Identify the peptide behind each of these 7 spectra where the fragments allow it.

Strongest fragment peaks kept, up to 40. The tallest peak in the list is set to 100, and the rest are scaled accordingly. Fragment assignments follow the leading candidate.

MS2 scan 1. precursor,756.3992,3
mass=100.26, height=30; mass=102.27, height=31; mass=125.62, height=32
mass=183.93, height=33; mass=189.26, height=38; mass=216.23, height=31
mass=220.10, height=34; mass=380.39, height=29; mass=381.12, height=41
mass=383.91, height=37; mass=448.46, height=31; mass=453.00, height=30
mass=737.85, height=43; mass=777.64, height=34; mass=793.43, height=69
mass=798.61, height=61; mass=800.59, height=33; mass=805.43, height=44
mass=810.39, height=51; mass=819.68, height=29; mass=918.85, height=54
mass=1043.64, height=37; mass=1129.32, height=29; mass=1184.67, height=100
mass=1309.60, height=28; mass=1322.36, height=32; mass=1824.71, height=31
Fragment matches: no ion series assigned
Potential peptides: none found
Neutral mass: 2266.176 Da

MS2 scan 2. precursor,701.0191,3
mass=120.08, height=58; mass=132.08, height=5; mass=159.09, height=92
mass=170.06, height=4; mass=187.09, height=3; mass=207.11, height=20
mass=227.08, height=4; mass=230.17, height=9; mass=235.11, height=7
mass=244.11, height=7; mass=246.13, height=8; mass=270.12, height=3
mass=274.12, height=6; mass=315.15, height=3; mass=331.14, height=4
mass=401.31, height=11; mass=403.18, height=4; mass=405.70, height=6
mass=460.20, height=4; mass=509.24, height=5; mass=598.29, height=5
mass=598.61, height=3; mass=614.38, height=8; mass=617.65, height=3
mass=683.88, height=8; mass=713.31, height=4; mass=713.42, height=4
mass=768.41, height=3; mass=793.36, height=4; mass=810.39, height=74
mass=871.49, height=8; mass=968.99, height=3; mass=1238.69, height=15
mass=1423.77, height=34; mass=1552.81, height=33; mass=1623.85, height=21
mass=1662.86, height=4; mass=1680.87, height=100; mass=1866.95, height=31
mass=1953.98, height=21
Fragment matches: no ion series assigned
Potential peptides: unknown
Neutral mass: 2100.035 Da

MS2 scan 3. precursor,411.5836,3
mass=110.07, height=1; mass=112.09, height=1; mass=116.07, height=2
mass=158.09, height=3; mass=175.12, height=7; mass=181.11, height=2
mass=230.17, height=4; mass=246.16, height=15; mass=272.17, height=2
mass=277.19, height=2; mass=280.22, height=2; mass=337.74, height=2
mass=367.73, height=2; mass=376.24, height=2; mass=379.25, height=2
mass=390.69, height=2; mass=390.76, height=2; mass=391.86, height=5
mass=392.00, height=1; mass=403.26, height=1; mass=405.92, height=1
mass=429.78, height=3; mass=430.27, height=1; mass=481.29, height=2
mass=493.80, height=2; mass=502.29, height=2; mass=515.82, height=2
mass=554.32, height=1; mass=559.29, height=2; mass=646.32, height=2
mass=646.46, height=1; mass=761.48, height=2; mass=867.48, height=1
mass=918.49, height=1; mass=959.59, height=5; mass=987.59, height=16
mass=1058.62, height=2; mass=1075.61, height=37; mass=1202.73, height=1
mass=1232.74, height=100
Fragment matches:
* 175.12 = y1+ +R
* 246.16 = y2+ +A
* 559.29 = y5+ +PSE
* 646.32 = y6+ +S
* 337.74 = b2++ +(tmt)-K(tmt)S
* 429.78 = b4++ +PS
* 987.59 = b5+ +E
* 1058.62 = b6+ +A
* 158.09 = y1-NH3+
* 646.46 = a2+
* 959.59 = a5+
* 1232.74 = precursor+
* 112.09 = R-NH3 immonium
* 230.17 = cleaved tag
Potential peptides: {"(tmt)-K(tmt)SPSEAR": 0.75}
Neutral mass: 1231.729 Da

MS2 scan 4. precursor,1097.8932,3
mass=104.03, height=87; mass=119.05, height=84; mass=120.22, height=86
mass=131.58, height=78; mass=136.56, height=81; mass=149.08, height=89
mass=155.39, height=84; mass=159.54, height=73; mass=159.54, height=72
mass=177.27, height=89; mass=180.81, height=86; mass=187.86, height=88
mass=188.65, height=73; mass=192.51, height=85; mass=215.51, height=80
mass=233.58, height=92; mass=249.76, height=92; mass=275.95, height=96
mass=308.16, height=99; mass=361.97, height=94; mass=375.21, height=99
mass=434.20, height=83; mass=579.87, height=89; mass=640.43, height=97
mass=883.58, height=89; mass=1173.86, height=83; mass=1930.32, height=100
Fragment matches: no ion series assigned
Potential peptides: unidentified
Neutral mass: 3290.658 Da

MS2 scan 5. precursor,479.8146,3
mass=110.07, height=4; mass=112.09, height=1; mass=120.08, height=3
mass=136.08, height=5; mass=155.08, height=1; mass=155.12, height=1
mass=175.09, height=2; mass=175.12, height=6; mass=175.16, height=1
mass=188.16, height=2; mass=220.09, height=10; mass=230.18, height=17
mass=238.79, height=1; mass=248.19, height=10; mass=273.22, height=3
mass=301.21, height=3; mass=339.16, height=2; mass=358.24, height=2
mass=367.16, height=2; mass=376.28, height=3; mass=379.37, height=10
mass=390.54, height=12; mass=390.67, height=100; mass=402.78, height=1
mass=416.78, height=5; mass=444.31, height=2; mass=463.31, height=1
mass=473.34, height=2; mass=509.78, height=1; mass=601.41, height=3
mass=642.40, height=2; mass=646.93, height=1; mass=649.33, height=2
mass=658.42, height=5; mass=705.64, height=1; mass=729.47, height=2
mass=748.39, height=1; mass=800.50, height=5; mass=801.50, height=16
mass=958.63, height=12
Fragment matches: no ion series assigned
Potential peptides: none found
Neutral mass: 1436.422 Da

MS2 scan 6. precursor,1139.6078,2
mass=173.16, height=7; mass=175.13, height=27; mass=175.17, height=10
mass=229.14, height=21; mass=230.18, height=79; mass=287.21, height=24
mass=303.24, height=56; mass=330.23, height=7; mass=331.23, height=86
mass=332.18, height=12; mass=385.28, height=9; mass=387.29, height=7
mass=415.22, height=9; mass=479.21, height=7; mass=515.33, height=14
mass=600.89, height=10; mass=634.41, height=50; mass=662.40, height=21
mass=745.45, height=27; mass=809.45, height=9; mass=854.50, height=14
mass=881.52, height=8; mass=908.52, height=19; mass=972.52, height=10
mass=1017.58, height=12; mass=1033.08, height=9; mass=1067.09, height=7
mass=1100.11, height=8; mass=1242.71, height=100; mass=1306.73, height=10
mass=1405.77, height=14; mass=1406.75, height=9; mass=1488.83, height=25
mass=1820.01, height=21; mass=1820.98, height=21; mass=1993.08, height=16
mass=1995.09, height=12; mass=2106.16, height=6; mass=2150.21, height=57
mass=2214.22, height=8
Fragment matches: no ion series assigned
Potential peptides: none found
Neutral mass: 2277.201 Da

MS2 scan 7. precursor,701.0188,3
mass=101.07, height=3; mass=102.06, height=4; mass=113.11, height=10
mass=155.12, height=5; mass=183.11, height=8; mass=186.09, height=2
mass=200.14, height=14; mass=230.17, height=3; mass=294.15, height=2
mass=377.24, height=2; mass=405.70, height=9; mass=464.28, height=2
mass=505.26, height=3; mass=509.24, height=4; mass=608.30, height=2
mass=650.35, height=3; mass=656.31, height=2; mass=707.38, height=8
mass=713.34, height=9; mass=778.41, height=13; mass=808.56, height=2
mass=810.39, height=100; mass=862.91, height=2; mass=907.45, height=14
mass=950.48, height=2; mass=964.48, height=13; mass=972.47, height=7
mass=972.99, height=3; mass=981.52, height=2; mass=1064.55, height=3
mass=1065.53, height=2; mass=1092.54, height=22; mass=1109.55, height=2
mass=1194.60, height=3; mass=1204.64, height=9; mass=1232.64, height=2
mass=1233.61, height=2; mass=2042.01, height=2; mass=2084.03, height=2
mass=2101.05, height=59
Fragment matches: no ion series assigned
Potential peptides: unassigned
Neutral mass: 2100.035 Da

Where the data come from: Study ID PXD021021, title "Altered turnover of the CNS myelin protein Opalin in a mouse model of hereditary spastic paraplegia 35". The material is from Mus musculus. Proteins were cut into peptides with trypsin. Acquisition was done on LTQ Orbitrap Velos. The peak lists were processed by MaxQuant, which moves fragments of known charge to their 1+ m/z.